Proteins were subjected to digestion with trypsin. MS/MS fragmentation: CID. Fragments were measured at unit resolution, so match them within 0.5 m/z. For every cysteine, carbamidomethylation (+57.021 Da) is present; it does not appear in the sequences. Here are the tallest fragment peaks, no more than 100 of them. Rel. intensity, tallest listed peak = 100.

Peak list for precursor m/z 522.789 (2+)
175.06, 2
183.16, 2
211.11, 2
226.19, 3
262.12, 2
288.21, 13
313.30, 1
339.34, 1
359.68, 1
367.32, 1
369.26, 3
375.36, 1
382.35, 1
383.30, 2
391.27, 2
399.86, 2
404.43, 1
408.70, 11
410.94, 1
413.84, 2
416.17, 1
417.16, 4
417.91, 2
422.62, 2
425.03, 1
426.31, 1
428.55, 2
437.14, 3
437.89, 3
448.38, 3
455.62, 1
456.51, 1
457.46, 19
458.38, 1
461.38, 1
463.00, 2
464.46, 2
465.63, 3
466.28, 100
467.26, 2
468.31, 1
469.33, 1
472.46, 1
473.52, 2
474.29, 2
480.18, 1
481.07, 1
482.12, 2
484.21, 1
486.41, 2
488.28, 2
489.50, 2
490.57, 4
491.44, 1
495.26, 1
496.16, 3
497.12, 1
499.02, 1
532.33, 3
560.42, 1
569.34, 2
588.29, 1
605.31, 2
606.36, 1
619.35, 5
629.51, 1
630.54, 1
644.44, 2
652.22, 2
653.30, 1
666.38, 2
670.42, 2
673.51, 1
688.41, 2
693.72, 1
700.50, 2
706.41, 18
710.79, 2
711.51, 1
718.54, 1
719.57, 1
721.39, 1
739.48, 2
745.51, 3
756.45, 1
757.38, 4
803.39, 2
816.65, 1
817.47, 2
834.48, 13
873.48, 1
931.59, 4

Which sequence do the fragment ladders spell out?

The uncharged mass of the precursor at m/z 522.789 (2+) is 1043.563 Da.

y series read C-terminus first; origin at water plus a proton (19.018):
y2 288.21: +269.19 = maybe L/I + R; order not shown
y3 417.16: +128.95 = E
y5 619.35: +202.19 = maybe A + M, or D + S, or T + T; order not shown
y6 706.41: +87.06 = S
y7 834.48: +128.07 = K/Q
y8 931.59: +97.11 = P
Subtracting the last y ion from MH+: 112.98 = L/I

Result: LP(K/Q)S[gap 202.19]E[gap 269.19], incomplete where a mass is shown. Each L may be isoleucine.

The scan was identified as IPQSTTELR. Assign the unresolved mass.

202.19: TT, 202.095 by calculation
269.19: LR, 269.185 by calculation
Peptide mass: 1043.561 Da (calculated).

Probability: 99%
Peak labels:
- y2, 288.21
- y7-H2O 2+, 408.70
- y3, 417.16
- y7 2+, 417.91
- y8-H2O 2+, 457.46
- y8 2+, 466.28
- y5, 619.35
- y6, 706.41
- b7, 757.38
- y7, 834.48
- y8, 931.59